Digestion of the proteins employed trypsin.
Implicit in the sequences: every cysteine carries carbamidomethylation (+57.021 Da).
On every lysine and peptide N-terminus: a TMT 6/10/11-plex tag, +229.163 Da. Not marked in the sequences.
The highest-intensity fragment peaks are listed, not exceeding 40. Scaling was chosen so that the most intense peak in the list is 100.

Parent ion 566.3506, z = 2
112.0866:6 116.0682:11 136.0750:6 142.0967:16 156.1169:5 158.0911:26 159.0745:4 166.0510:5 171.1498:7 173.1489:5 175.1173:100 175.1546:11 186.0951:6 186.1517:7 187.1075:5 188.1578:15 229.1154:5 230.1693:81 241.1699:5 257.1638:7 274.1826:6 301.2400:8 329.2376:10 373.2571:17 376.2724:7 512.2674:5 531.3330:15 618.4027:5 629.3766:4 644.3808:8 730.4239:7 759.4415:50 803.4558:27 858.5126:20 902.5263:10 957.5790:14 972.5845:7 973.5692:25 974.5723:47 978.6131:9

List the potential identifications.
  VTTLDVVR, very strong, 98%

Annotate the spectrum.
175.12  y1
274.18  y2
373.26  y3
803.46  y7
329.24  b1
531.33  b3
759.44  b5
858.51  b6
957.58  b7
158.09  y1-NH3
257.16  y2-NH3
301.24  a1
229.12  internal LD
112.09  imm. R-NH3
230.17  intact tag